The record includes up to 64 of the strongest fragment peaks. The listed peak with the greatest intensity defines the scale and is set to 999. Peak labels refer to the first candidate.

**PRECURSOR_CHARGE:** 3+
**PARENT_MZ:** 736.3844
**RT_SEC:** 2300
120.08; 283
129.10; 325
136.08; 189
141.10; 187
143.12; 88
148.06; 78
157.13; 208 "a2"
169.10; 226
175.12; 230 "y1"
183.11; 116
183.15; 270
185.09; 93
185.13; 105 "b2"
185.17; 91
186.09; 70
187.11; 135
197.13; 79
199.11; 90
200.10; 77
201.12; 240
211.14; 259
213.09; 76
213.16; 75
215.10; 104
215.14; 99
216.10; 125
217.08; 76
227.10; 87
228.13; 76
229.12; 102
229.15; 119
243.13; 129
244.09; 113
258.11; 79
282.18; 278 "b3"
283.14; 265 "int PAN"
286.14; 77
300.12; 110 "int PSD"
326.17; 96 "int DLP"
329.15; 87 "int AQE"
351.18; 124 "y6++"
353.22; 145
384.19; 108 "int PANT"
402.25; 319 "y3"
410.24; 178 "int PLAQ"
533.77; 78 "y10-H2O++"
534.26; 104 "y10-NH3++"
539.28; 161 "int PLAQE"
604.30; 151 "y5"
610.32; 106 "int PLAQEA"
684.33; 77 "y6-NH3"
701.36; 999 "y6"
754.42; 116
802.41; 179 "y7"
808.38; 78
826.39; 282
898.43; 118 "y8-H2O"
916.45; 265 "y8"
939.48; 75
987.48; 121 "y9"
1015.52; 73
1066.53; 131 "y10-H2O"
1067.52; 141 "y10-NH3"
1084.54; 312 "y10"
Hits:
#1 ALPLAQEATDLPANTPSDVQR, probability 99%
Modifications: none; Formula: C94H155N27O34; Mass error: +3.8 ppm; Explained intensity: 50%; Bonds covered: 10 of 20; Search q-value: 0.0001; Measured neutral mass: 2206.131 Da; Termini: one end was not made by the enzyme

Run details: Sample conditions: organism: Alternaria alternata; material: resting conidia. enzyme=trypsin. MS instrument: Q Exactive.